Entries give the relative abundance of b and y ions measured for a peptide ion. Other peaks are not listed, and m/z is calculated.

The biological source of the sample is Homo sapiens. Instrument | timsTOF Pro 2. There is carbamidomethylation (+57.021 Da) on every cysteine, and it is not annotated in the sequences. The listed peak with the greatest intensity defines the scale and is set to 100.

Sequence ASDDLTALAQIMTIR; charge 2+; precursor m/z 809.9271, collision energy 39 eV
288.203	43	y2
389.130	62	b4
389.251	37	y3
502.214	47	b5
520.291	26	y4
603.262	41	b6
633.375	100	y5
674.299	30	b7
761.434	40	y6
787.383	40	b8
832.471	64	y7
858.420	32	b9
945.555	60	y8
986.479	17	b10
1016.592	17	y9
1117.640	60	y10
1230.604	25	b12
1345.751	5	y12
1460.778	27	y13

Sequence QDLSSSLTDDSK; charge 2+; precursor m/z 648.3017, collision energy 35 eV
234.145	100	y2
349.172	25	y3
357.177	33	b3
565.246	79	y5
678.330	53	y6
765.362	32	y7
852.395	31	y8
939.427	32	y9
1052.511	15	y10

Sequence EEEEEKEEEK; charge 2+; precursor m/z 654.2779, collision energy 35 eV
276.155	67	y2
534.241	58	y4
646.220	100	b5
791.378	56	y6
903.358	31	b7
920.421	39	y7
1049.463	50	y8
1161.443	50	b9

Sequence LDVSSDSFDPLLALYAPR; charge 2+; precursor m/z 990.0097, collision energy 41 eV
343.209	75	y3
502.251	65	b5
506.272	94	y4
617.278	25	b6
690.393	86	y6
803.477	100	y7
851.378	25	b8
966.405	30	b9
1013.614	63	y9
1128.641	36	y10
1275.710	77	y11
1289.626	96	b12
1360.663	15	b13